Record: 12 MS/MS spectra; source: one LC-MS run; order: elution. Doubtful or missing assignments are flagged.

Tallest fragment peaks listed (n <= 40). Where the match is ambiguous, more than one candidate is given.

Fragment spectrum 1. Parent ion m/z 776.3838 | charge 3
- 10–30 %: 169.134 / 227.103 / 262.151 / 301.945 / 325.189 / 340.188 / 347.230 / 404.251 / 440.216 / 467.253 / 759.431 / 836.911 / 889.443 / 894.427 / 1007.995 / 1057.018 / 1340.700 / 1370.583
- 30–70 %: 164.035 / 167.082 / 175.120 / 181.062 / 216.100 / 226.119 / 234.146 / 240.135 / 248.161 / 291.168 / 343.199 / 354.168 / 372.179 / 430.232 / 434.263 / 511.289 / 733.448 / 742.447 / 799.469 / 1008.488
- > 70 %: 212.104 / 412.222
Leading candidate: SQPNLDTC(cam)AFH(cam)EQPELQKK (0.20) / SQPNLDTC(cam)AFHEQPELQK(cam)K (0.05) / SQPNLDTC(cam)AFHEQPE(cam)LQKK (0.05) / SQPNLDTC(cam)AFHE(cam)QPELQKK (0.05)
Same sequence; the site is what is uncertain.
Measured neutral mass: 2326.130 Da
Assignments (first sequence):
y6: 742.447
y10: 1340.700
y13++: 836.911
y14++: 894.427
y16++: 1007.995
b2: 216.100
y16++ iso1: 1008.488

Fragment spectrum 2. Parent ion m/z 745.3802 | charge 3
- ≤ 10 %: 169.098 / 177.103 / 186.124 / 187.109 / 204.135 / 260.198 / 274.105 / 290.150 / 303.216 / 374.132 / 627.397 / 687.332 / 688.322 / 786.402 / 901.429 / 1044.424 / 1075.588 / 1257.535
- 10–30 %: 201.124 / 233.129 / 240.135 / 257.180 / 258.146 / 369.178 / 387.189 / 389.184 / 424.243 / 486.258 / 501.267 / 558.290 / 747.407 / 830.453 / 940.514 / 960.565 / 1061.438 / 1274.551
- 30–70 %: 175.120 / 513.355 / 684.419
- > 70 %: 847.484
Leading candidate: unidentified
Measured neutral mass: 2233.119 Da

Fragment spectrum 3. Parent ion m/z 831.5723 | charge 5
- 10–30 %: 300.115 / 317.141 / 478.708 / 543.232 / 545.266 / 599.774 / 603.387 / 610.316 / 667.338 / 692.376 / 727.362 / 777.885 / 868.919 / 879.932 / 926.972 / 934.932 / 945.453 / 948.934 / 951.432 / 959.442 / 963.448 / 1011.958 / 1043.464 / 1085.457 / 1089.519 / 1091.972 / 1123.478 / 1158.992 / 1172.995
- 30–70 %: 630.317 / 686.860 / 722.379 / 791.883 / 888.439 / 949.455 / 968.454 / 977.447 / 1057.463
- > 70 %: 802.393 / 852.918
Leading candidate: no peptide assigned
Measured neutral mass: 4152.825 Da

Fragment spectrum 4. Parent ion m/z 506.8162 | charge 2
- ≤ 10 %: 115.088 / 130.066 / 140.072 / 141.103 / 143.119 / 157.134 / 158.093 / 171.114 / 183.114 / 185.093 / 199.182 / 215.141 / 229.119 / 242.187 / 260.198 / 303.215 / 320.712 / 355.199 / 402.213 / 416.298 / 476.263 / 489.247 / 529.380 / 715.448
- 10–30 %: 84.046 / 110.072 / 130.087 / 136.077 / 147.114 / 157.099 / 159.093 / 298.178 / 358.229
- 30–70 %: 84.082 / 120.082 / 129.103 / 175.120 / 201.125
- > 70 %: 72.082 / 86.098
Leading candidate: (fo)-GLVGEIIKR (0.60)
Measured neutral mass: 1011.618 Da
Assignments:
y1: 175.120
y2: 303.215
y3: 416.298
y4: 529.380
y6: 715.448
y6++: 358.229
b3: 298.178
b4: 355.199
y1-NH3: 158.093
y5-H2O++: 320.712
a2: 171.114
int. VG-CO: 129.103
int. VG: 157.099
int. IK: 242.187
Imm-V: 72.082
Imm-E-H2O: 84.046
Imm-K-NH3: 84.082
Imm-L/I: 86.098

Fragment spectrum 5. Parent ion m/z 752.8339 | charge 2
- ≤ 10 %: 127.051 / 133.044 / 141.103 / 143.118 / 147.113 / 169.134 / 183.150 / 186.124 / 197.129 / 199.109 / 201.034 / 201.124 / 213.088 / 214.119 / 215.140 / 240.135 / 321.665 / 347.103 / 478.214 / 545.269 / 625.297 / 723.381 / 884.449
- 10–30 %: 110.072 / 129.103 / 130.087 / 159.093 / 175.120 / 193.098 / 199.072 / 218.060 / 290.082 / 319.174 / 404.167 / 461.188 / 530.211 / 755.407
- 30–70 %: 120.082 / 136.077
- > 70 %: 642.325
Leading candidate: C(pyrocam)FLGC(cam)ELPPEGSR (0.70)
Measured neutral mass: 1503.653 Da
Assignments:
y1: 175.120
y3: 319.174
y5: 545.269
y6: 642.325
y6++: 321.665
y7: 755.407
y8: 884.449
b3: 404.167
b4: 461.188
y6-NH3: 625.297
int. GC(cam): 218.060
int. C(cam)E: 290.082
int. GC(cam)E: 347.103
int. FLGC(cam): 478.214
Imm-F: 120.082
Imm-C(cam): 133.044

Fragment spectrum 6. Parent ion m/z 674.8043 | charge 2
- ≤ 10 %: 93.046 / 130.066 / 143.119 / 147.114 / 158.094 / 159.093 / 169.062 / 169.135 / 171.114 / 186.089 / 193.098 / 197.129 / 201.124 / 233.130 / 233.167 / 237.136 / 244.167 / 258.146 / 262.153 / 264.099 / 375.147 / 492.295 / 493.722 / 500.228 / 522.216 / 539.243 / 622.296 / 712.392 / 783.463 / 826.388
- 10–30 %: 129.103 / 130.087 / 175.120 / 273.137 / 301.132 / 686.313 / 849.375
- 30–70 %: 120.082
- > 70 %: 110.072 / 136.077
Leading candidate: (carb)-GYVHYFFGC(cam)R (0.85)
Modified residues: carbamylation on the N-terminus and carbamidomethylation on C9
Error: +9.0 ppm
Backbone bonds with an ion: 6 of 9
Species: Homo sapiens
Measured neutral mass: 1347.594 Da
Assignments:
y1: 175.120
y4: 539.243
y5: 686.313
y6: 849.375
y7++: 493.722
b2: 264.099
b4: 500.228
y1-NH3: 158.094
y3-NH3: 375.147
y4-NH3: 522.216
int. VH: 237.136
int. HY-CO: 273.137
int. HY: 301.132
Imm-H: 110.072
Imm-F: 120.082
Imm-Y: 136.077

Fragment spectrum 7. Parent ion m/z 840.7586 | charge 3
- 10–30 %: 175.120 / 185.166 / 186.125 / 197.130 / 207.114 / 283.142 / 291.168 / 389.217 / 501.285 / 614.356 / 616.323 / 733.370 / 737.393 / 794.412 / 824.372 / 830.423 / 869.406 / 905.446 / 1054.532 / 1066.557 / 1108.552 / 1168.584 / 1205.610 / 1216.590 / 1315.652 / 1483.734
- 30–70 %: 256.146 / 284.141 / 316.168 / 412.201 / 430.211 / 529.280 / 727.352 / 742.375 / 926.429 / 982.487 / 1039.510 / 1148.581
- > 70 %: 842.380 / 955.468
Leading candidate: KAFC(cam)SFQIYAVPWQGTMTLSK(cam) (0.25) / KAFC(cam)SFQIYAVPWQGTM(cam)TLSK (0.10)
Same sequence; the site is what is uncertain.
Measured neutral mass: 2519.254 Da
Assignments (first sequence):
y2: 291.168
y6: 737.393
y7: 794.412
y9: 1108.552
y10: 1205.610
b7: 869.406
b8: 982.487
b10: 1216.590
b11: 1315.652
y1-H2O: 186.125
y8-NH3: 905.446
int. PWQ: 412.201

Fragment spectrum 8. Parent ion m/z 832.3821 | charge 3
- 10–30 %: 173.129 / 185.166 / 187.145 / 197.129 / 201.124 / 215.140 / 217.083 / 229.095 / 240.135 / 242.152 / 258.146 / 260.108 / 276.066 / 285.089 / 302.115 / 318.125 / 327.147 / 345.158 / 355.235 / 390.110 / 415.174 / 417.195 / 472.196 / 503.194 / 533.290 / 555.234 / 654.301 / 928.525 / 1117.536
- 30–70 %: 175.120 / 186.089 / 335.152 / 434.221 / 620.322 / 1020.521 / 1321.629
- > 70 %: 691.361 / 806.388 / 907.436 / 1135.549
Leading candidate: (carb)-GQWGTVC(cam)DNLWDLTDASVVC(cam)R (0.85)
Modified residues: carbamylation on the N-terminus, carbamidomethylation on C7 and carbamidomethylation on C20
Error: +9.6 ppm
Backbone bonds with an ion: 14 of 20
Species: Homo sapiens
Measured neutral mass: 2494.124 Da
Assignments:
y1: 175.120
y2: 335.152
y3: 434.221
y4: 533.290
y5: 620.322
y6: 691.361
y7: 806.388
y8: 907.436
y9: 1020.521
y10: 1135.549
y11: 1321.629
b2: 229.095
b3: 415.174
b4: 472.196
y2-NH3: 318.125
y3-NH3: 417.195
y10-H2O: 1117.536
b5-H2O: 555.234
b6-H2O: 654.301
int. TV-CO: 173.129
int. LT-CO: 187.145
int. LT-H2O: 197.129
int. TV: 201.124
int. LT: 215.140
int. TD: 217.083
int. GTV-H2O: 240.135
int. GTV: 258.146
int. VC(cam): 260.108
int. C(cam)D: 276.066
int. WD: 302.115
int. WGT-H2O: 327.147
int. WGT: 345.158
int. C(cam)DN: 390.110
int. C(cam)DNL: 503.194

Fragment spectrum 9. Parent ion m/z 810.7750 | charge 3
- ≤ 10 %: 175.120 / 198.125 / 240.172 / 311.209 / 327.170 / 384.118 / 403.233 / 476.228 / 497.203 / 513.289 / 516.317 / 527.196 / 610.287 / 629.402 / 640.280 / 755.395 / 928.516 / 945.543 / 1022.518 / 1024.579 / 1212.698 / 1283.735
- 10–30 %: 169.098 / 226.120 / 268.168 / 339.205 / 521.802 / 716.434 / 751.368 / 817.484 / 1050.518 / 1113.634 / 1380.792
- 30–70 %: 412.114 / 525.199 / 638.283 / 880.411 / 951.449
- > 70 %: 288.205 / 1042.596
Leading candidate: C(pyrocam)MHLLLEAVPAVAPQTSILDLR (0.70)
Measured neutral mass: 2429.303 Da
Assignments:
y1: 175.120
y2: 288.205
y3: 403.233
y4: 516.317
y5: 629.402
y6: 716.434
y7: 817.484
y8: 945.543
y9: 1042.596
y9++: 521.802
y10: 1113.634
y11: 1212.698
y12: 1283.735
y13: 1380.792
b3: 412.114
b4: 525.199
b5: 638.283
b6: 751.368
b7: 880.411
b8: 951.449
b8++: 476.228
b9: 1050.518
y8-NH3: 928.516
y9-H2O: 1024.579
y9-NH3++: 513.289
a3: 384.118
a4: 497.203
a5: 610.287
a9: 1022.518
int. PA: 169.098
int. PQ-CO: 198.125
int. PQ: 226.120
int. AVP: 268.168
int. PQT: 327.170
int. AVPA: 339.205

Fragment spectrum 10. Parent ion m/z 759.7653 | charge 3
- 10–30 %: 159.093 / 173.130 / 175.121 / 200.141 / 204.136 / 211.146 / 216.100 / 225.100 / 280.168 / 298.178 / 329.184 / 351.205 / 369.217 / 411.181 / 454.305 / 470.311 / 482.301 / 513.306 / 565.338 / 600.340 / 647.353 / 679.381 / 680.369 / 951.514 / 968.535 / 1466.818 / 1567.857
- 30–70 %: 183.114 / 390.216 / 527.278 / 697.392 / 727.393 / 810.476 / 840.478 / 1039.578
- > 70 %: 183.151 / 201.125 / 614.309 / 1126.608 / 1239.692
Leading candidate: not identified
Measured neutral mass: 2276.274 Da

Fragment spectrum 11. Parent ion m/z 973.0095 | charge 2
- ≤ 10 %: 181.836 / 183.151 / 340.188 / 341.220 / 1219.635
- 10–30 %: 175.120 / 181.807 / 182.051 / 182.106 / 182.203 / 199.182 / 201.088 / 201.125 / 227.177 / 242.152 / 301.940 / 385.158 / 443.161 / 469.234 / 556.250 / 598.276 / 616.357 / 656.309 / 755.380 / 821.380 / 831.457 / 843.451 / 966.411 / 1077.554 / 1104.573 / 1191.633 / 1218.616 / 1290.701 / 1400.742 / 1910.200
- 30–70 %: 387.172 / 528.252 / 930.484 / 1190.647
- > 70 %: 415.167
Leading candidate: C(pyrocam)SALLQVIFSPLEEEVK (0.35)
Measured neutral mass: 1944.004 Da
Assignments:
y7: 843.451
y8: 930.484
y9: 1077.554
y10: 1190.647
b4: 415.167
b5: 528.252
b6: 656.309
b7: 755.380
y12-NH3: 1400.742
a4: 387.172
int. LL-CO: 199.182
int. LL: 227.177
int. LQ: 242.152
int. PLE: 340.188
int. LQV: 341.220
int. PLEE: 469.234
int. PLEEE: 598.276

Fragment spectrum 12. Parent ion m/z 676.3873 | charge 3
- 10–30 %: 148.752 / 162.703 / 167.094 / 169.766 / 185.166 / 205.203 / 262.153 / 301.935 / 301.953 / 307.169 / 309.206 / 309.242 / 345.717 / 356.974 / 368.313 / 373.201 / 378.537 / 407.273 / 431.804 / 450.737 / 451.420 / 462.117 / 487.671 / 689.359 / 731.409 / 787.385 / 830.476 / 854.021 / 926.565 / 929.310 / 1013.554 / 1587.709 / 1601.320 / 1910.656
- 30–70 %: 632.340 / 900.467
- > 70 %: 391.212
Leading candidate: (cam)-VPIPC(cam)YLIALVVGALESR (0.35)
Measured neutral mass: 2026.140 Da
Assignments:
y2: 262.153
y6: 632.340
y7: 731.409
y8: 830.476
b6: 787.385
b7: 900.467
b8: 1013.554

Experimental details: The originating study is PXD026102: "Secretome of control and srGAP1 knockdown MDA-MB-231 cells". Source organism: Homo sapiens. Experimental condition: strain: MDA-MB-231; material: conditioned medium (secretome); health: breast cancer; time: 48 h conditioning. The digesting enzyme was trypsin. The instrument used was Q Exactive HF.